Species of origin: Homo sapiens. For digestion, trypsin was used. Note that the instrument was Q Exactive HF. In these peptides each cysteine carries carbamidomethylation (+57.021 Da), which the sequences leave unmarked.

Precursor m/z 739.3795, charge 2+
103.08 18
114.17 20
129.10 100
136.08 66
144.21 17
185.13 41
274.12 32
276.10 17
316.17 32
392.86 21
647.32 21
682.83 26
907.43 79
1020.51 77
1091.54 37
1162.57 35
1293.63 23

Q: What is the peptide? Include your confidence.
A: LAMAALQEKESMR
How sure: high, 99%

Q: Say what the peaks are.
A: y7 (907.43), y8 (1020.51), y9 (1091.54), y10 (1162.57), y11 (1293.63), y11^2 (647.32), y12^2 (682.83), b2 (185.13), b3 (316.17), internal AMA (274.12)

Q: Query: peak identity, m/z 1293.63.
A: The ion observed at m/z 1293.63 is y11. It represents the last 11 residues (MAALQEKESMR), charge 1+.